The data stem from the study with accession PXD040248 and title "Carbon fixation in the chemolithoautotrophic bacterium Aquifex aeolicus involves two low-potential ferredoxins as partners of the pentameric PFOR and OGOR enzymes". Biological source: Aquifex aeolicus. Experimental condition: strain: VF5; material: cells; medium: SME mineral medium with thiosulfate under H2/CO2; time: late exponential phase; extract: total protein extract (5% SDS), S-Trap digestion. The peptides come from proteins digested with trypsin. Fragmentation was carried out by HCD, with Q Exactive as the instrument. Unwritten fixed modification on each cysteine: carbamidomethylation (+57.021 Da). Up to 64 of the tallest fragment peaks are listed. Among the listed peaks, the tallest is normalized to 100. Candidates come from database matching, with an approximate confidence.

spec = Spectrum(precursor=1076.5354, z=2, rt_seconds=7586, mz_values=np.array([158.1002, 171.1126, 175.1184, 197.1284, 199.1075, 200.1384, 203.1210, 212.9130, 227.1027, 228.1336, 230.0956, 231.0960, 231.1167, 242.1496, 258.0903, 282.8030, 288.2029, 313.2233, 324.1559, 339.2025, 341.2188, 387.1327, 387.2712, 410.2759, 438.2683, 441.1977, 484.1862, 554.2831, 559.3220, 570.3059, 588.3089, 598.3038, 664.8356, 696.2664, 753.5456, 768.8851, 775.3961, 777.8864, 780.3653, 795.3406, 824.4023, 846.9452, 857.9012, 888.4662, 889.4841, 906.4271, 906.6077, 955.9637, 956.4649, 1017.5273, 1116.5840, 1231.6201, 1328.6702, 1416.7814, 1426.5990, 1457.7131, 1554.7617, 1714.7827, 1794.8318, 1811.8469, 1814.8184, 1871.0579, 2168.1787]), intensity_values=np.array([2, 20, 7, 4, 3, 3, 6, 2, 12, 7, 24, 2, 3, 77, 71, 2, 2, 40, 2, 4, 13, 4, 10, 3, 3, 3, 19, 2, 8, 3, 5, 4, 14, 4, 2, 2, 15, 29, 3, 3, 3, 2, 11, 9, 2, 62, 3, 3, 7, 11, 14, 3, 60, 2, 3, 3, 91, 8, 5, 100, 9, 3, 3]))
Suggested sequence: IGAVPCPEPDVEISEGDVIR
Confidence: 99%
Not ruled out: n/a
Modifications: only the fixed ones | Formula: C92H150N24O33S | Monoisotopic mass: 2151.0518 Da | Mass error: +2.1 ppm | Intensity explained: 92% | Backbone bonds with an ion: 16 of 19 | From protein: Uncharacterized protein aq_2135 (aq_2135, O67893) | Location: 96-115 | Protein's organism: Aquifex aeolicus | Precursor neutral mass: 2151.056 Da | Stretches of unproven order: I1-G2, S14-E15, G16-D17
Peak identities: 171.1126 = b2; 175.1184 = y1; 197.1284 = internal VP; 199.1075 = internal PE-CO; 227.1027 = internal PE; 228.1336 = internal GAV; 230.0956 = internal PC-CO; 242.1496 = b3; 258.0903 = internal PC; 288.2029 = y2; 313.2233 = a4; 324.1559 = internal PEP; 341.2188 = b4; 387.1327 = internal CPE; 387.2712 = y3; 410.2759 = a5; 438.2683 = b5; 441.1977 = internal EPDV; 484.1862 = internal PCPE; 554.2831 = internal PDVEI; 559.3220 = y5; 570.3059 = a6; 598.3038 = b6; 664.8356 = y12++; 696.2664 = internal PCPEPD; 768.8851 = y14-H2O++; 775.3961 = y7; 777.8864 = y14++; 824.4023 = b8; 857.9012 = y15++; 888.4662 = y8; 906.4271 = y16++; 955.9637 = y17++; 956.4649 = y17++ iso1; 1017.5273 = y9; 1116.5840 = y10; 1231.6201 = y11; 1328.6702 = y12; 1457.7131 = y13; 1554.7617 = y14; 1714.7827 = y15; 1794.8318 = y16-NH3; 1811.8469 = y16